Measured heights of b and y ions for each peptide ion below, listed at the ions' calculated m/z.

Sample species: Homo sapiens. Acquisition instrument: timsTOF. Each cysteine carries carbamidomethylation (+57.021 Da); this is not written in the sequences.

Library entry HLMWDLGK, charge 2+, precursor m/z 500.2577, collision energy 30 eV
204.134 682 <y2+>, 251.150 633 <b2+>, 317.218 435 <y3+>, 382.191 603 <b3+>, 432.245 930 <y4+>
568.270 583 <b4+>, 618.325 692 <y5+>, 683.297 673 <b5+>, 749.365 999 <y6+>, 796.381 801 <b6+>
853.403 920 <b7+>, 862.449 406 <y7+>

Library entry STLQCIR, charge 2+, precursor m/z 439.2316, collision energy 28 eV
288.203 206 <y2+>, 448.234 383 <y3+>, 576.292 837 <y4+>, 689.376 999 <y5+>, 790.424 262 <y6+>

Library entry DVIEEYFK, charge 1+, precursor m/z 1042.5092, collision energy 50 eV
457.229 363 <b4+>, 457.245 999 <y3+>, 586.272 416 <b5+>, 586.287 295 <y4+>, 715.330 484 <y5+>
749.335 348 <b6+>, 828.414 500 <y6+>, 896.404 386 <b7+>

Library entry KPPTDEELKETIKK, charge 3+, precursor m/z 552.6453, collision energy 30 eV
275.208 117 <y2+>, 373.742 210 <y6++>, 430.284 214 <y7++>, 489.340 85 <y4+>, 494.806 150 <y8++>
539.282 262 <b5+>, 559.327 320 <y9++>, 616.840 265 <y10++>, 618.382 511 <y5+>, 634.822 203 <b11++>
667.364 154 <y11++>, 668.325 154 <b6+>, 691.364 232 <b12++>, 715.891 999 <y12++>, 746.477 237 <y6+>
755.412 203 <b13++>, 764.417 769 <y13++>, 797.368 193 <b7+>, 859.561 46 <y7+>, 910.452 110 <b8+>
988.604 85 <y8+>, 1117.646 21 <y9+>, 1232.673 55 <y10+>, 1268.637 221 <b11+>, 1333.721 67 <y11+>

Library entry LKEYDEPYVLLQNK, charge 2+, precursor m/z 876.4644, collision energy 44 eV
371.229 879 <b3+>, 389.214 694 <y3+>, 502.298 524 <y4+>, 534.292 999 <b4+>, 615.382 482 <y5+>
649.319 369 <b5+>, 714.451 149 <y6+>, 778.362 78 <b6+>, 877.514 177 <y7+>, 974.567 376 <y8+>
1103.609 397 <y9+>, 1137.546 340 <b9+>, 1218.636 333 <y10+>, 1250.630 156 <b10+>, 1381.700 191 <y11+>